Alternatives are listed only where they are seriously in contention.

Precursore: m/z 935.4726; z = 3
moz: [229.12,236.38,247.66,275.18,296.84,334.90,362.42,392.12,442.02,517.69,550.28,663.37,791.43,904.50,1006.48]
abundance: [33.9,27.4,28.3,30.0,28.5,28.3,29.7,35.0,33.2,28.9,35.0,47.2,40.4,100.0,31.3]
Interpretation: SLGSLDVNTLDDEAVEELLQLTNTSK
Confidence: 60%
Also possible: something unlisted - 40%
Assignments: 904.50 y8, 663.37 y6, 791.43 y7, 550.28 y5

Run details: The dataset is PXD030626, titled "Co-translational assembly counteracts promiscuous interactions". organism=Saccharomyces cerevisiae. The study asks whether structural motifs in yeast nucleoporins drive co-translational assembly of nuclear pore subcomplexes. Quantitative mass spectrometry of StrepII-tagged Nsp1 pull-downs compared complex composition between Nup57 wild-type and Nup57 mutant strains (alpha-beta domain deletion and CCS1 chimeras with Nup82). Conditions of this sample: material: affinity pull-down eluate. Proteolysis was carried out with trypsin. The experiment used Orbitrap Fusion Lumos as its mass spectrometer. The peak lists were processed by MaxQuant, which moves fragments of known charge to their 1+ m/z.